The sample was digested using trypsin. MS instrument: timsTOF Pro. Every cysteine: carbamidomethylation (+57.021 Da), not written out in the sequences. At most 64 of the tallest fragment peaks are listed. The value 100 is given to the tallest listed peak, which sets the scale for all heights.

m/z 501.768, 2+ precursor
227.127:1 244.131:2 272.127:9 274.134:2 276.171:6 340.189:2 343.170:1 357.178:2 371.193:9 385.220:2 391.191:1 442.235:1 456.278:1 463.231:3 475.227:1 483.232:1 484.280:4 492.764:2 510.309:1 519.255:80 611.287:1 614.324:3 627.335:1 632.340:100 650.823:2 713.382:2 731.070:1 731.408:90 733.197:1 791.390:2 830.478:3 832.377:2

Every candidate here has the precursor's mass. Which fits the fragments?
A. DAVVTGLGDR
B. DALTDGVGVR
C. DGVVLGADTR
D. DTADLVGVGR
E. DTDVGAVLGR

C, peptide DGVVLGADTR.

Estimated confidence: very strong, 99%
Identified fragments: 244.131 (a3) | 272.127 (b3) | 276.171 (y2) | 357.178 (internal-LGAD) | 371.193 (b4) | 484.280 (b5) | 492.764 (precursor-H2O²⁺) | 519.255 (y5) | 614.324 (y6-H2O) | 632.340 (y6) | 731.408 (y7) | 830.478 (y8)